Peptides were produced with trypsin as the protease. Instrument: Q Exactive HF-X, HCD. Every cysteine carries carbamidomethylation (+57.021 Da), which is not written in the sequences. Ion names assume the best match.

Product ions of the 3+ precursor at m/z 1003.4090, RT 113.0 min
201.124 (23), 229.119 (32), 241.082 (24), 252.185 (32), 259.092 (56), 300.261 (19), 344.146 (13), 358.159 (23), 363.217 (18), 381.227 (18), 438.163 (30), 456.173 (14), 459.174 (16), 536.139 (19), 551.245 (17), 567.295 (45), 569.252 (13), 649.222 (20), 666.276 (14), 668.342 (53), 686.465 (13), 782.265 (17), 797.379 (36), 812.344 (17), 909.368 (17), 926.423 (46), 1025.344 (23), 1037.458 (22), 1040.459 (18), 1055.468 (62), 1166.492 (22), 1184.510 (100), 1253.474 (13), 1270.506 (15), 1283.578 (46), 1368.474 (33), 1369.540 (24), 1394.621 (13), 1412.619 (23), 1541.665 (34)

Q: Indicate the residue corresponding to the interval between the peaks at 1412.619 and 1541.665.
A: The spacing of 129.046 matches glutamate (E), whose residue mass is 129.043.

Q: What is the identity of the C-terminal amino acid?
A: K, that is, lysine.

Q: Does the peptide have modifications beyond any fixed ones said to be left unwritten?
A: Yes, modified as follows: phosphorylation on S3 and a SILAC label on K25.

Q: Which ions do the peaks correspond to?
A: y_2 +TK(+4) 252.185, y_3 +E 381.227, y_5 +GE 567.295, y_6 +T 668.342, y_7 +E 797.379, y_8 +E 926.423, y_9 +E 1055.468, y_10 +E 1184.510, y_11 +V 1283.578, y_12 +E 1412.619, y_13 +E 1541.665, b_6 782.265, b_8 +QD 1025.344, b_11 +LDD 1368.474, y_3-H2O 363.217, y_9-H2O 1037.458, y_10-H2O 1166.492, y_12-H2O 1394.621, b_2-NH3 241.082, b_4-H3PO4 456.173, b_4-H2O 536.139, b_5-H3PO4 569.252, b_5-H2O 649.222, b_7-H3PO4 812.344, b_9-H3PO4 1040.459, b_11-H3PO4 1270.506, int(LD-CO) 201.124, int(LD) 229.119, int(EE) 259.092, int(DLD) 344.146, int(ELD) 358.159, int(DLDD) 459.174

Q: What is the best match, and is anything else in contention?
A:
1. EQS(ph)ELDQDLDDVEEVEEEETGEETK(+4) (confidence 99%)

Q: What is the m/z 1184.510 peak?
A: m/z 1184.510 is labelled y_10, which refers to the last 10 residues (EEEETGEETK), charge 1+.

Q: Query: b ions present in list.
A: b6, b8 and b11.

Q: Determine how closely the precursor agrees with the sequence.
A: m/z calculated: 1003.4078. Resulting error: +1.2 ppm.

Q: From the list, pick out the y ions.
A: y2, y3, y5, y6, y7, y8, y9, y10, y11, y12 and y13.